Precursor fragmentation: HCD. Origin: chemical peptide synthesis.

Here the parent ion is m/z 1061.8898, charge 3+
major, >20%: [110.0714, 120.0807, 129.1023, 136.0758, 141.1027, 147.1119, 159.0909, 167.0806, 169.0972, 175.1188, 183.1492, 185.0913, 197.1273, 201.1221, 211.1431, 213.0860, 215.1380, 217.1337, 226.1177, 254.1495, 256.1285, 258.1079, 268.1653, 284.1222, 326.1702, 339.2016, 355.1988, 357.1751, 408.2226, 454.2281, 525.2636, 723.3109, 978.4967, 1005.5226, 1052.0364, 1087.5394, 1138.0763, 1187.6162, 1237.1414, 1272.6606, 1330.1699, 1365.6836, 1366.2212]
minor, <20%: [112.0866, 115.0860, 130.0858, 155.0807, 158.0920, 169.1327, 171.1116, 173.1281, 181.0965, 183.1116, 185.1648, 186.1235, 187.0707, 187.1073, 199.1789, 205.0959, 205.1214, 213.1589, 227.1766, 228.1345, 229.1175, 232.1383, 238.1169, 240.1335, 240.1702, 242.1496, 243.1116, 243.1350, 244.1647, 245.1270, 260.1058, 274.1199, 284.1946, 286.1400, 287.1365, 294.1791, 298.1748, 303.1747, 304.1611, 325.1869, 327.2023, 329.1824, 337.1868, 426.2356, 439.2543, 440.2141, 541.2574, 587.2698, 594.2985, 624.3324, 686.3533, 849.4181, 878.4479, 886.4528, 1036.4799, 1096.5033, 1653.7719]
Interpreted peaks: 169.0972 b2-H2O, 175.1188 y1, 268.1653 internal-PAV, 1187.6162 y21(2+), 120.0807 imm. F, 1138.0763 y20(2+), 1272.6606 y23(2+), 1365.6836 y25(2+), 978.4967 y17(2+), 1087.5394 y19(2+), 355.1988 b4, 1237.1414 y22(2+), 357.1751 internal-AVAD, 256.1285 internal-SPA, 454.2281 internal-PAVAD, 339.2016 internal-PAVA, 1330.1699 y24(2+), 723.3109 y6, 525.2636 internal-PAVADA, 258.1079 internal-ADA, 1052.0364 y18(2+), 286.1400 internal-VAD, 242.1496 internal-AVA, 187.1073 b2, 886.4528 y15(2+), 304.1611 y2, 327.2023 a4, 158.0920 y1-NH3, 1036.4799 y9, 287.1365 y2-NH3, 337.1868 b4-H2O, 112.0866 imm. R-NH3, 238.1169 internal-SPA-H2O
Leading candidate: VSPAVADAVVTAFPSPRLLQQALEAC[Carbamidomethyl]STER
Est. probability: 0.99
Chemical formula: C138H227N39O45S
Observed mass: 3182.648 Da